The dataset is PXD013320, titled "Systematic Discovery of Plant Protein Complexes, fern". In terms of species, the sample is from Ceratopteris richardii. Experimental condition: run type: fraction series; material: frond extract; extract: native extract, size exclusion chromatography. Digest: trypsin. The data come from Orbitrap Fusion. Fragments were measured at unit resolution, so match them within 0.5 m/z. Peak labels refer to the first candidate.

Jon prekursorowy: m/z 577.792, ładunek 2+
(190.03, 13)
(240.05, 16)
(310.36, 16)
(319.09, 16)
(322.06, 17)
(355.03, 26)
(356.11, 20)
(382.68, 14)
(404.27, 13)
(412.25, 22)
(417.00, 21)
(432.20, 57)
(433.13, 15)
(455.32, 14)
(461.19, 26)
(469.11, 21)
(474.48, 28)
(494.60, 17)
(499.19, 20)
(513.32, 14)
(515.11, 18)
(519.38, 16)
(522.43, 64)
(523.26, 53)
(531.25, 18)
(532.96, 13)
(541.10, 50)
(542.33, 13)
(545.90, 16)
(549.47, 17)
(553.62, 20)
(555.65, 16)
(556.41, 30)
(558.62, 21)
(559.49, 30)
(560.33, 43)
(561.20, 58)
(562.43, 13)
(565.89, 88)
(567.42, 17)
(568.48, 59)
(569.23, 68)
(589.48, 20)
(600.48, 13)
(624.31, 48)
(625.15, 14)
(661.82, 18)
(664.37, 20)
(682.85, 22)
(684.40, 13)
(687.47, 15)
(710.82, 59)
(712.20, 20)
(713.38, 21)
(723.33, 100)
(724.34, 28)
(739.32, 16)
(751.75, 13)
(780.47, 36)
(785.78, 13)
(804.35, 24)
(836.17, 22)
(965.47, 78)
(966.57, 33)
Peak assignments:
- 461.19: y4
- 624.31: y5 +Y
- 723.33: y6 +V
- 965.47: y8 +EI
- 190.03: b1 +[Acetyl]-M[Oxidation]
- 319.09: b2 +E
- 432.20: b3 +I
- 531.25: b4 +V
- 568.48: precursor-H2O 2+
- 433.13: b3 13C
- 625.15: y5 13C
- 724.34: y6 13C
- 966.57: y8 13C
Peptide call: [Acetyl]-M[Oxidation]EIVYNSIK [98%]
Elemental formula: C51H83N11O17S
Theoretical neutral mass: 1153.5689 Da
Intensity explained: 28%
Bonds covered: 5 of 8
Organism: Ceratopteris richardii
Stretches of unproven order: N6-K9